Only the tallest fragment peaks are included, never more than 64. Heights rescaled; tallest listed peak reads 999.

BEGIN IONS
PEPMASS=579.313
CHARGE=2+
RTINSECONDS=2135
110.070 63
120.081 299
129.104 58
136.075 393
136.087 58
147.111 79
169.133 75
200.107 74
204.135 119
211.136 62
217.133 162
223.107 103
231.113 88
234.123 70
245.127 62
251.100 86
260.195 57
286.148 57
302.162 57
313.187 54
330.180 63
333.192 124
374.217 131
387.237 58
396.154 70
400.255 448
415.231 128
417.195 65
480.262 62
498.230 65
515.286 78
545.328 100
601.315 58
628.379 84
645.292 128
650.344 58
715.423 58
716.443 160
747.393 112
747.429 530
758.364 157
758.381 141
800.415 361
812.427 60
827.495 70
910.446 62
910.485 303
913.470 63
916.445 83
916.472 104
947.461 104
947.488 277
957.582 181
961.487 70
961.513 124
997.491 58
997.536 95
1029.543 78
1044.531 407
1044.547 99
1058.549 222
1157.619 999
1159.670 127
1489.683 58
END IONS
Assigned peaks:
* 147.111 = y(1)
* 204.135 = y(2)
* 400.255 = y(4)
* 515.286 = y(5)
* 628.379 = y(6)
* 800.415 = y(8)
* 947.488 = y(9)
* 1044.531 = y(10)
* 415.231 = b(4)
* 758.364 = b(7)
* 129.104 = y(1)-18
* 387.237 = a(4)
* 1157.619 = precursor
* 645.292 = internal-PFGDLD
* 120.081 = imm F
Proposed peptide: LPFGDLDPVGK
Reliability: 99%
Alternatives: none
Theoretical neutral mass: 1156.6128 Da
Backbone bonds with an ion: 9 of 10
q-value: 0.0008
Neutral mass: 1156.611 Da

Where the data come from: Sample organism: Schistosoma haematobium. The sample: strain: Egyptian strain. The protease used was trypsin. Data acquired on TripleTOF 5600.